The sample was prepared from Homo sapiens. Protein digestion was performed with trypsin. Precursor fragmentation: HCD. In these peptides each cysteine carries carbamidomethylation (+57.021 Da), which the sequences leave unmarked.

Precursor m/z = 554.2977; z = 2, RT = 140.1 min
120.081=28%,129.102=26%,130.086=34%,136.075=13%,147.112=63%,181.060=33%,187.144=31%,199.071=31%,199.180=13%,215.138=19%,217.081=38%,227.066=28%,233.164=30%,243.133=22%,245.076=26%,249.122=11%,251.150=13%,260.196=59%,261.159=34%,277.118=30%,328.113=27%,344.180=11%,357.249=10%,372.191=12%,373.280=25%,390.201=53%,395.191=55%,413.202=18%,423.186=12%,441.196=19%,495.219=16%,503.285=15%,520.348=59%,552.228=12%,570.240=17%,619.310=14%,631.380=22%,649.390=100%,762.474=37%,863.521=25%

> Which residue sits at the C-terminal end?
K = lysine.

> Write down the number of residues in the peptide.
9 residues long.

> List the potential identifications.
1. EDTLQ(+0.98)FLIK - 99%

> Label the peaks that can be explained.
mz,ion
120.08,immonium F
129.10,y1-H2O
130.09,y1-NH3
147.11,y1
187.14,internal TL-CO
215.14,internal TL
217.08,a2
227.07,b2-H2O
233.16,internal FL-CO
243.13,internal LQ(+0.98)
245.08,b2
249.12,internal Q(+0.98)F-CO
260.20,y2
261.16,internal FL
277.12,internal Q(+0.98)F
328.11,b3-H2O
344.18,internal TLQ(+0.98)
373.28,y3
390.20,internal LQ(+0.98)F
441.20,b4-H2O
503.29,internal LQ(+0.98)FL
520.35,y4
570.24,b5-H2O
649.39,y5
762.47,y6
863.52,y7

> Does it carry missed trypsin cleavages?
None were missed.